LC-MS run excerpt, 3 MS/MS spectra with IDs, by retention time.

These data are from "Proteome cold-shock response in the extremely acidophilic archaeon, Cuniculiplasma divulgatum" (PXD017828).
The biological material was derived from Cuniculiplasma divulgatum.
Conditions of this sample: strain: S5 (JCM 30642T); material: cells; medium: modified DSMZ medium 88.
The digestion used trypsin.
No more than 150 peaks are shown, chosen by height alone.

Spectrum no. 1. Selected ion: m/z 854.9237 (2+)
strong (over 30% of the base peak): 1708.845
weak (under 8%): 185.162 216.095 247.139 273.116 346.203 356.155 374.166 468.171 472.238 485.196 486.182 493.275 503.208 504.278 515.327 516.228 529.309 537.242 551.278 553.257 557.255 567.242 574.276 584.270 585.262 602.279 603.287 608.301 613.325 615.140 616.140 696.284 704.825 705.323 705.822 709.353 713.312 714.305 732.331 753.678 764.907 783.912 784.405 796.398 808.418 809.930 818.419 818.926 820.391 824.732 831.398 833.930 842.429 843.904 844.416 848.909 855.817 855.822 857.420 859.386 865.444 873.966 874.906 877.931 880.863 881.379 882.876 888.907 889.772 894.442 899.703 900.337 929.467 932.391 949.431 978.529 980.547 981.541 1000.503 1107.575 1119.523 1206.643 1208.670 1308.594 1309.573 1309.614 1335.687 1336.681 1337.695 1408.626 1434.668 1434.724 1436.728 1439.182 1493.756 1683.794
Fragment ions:
- 493.275: y4
- 608.301: y5 +D
- 709.353: y6 +T
- 808.418: y7 +V
- 865.444: y8 +G
- 978.529: y9 +I
- 1107.575: y10 +E
- 1206.643: y11 +V
- 1335.687: y12 +E
- 1436.728: y13 +T
- 1493.756: y14 +G
- 273.116: b3 +TNG
- 374.166: b4 +T
- 503.208: b5 +E
- 602.279: b6 +V
- 844.416: b8 +EI
- 1000.503: b10 +GV
- 1434.668: b14
- 356.155: b4-H2O
- 485.196: b5-H2O
- 486.182: b5-NH3
- 584.270: b6-H2O
- 713.312: b7-H2O
- 714.305: b7-NH3
- 1708.845: parent
- 603.287: b6+i
- 1336.681: y12+i
- 1337.695: y12+2i
Rank 1: TNGTEVEIGVTDFAQK
Estimated confidence: 90%
Calculated mass: 1707.8315 Da; Error: +0.8 ppm; Source protein: Probable glycine cleavage system H protein (gcvH, A0A1N5T175); Precursor neutral mass: 1707.833 Da

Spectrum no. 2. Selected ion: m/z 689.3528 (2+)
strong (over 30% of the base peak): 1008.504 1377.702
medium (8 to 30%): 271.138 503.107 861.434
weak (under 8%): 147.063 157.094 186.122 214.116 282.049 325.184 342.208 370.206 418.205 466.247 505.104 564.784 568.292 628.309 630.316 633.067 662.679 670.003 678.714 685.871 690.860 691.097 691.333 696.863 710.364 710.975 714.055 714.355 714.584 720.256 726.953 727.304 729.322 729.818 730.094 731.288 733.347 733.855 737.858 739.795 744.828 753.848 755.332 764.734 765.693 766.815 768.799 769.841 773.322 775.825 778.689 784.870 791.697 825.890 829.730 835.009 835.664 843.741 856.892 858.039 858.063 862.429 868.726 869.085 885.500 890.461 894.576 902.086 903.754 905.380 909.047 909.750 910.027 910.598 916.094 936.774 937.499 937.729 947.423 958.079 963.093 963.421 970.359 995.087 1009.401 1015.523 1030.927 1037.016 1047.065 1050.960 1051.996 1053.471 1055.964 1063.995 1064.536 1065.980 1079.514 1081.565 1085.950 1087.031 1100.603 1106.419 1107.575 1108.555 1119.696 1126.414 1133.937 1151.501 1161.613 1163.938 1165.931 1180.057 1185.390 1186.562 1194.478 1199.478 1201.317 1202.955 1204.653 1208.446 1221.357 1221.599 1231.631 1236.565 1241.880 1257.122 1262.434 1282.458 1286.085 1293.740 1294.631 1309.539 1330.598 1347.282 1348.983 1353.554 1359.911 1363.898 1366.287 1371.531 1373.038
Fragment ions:
- 691.333: y6
- 861.434: y8 +GI
- 1008.504: y9 +F
- 1107.575: y10 +V
- 1221.599: y11 +N
- 271.138: b3 +GVN
- 370.206: b4 +V
- 1377.702: parent
Rank 1: GVNVFGISVDDQK
Estimated confidence: 90%
Calculated mass: 1376.6936 Da; Error: -1.8 ppm; Precursor neutral mass: 1376.691 Da

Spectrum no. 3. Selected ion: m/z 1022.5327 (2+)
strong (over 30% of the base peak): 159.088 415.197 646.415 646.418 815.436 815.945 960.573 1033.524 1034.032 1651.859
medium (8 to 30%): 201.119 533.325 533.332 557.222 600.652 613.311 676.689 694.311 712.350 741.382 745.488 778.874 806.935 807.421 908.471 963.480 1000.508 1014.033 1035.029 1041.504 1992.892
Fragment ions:
- 533.332: y5
- 646.415: y6 +I
- 745.488: y7 +V
- 960.573: y9 +NT
- 815.436: y15^2
- 908.471: y16^2 +W
- 415.197: b3 +DIW
- 806.935: y15-NH3^2
- 201.119: a2
- 1014.033: parent-NH3^2
- 557.222: internal-PSDQE
- 815.945: y15^2+i
Rank 1: DIWPSDQEINTVISSVLK
Estimated confidence: 90%
Calculated mass: 2043.0524 Da; Error: -0.8 ppm; Precursor neutral mass: 2043.051 Da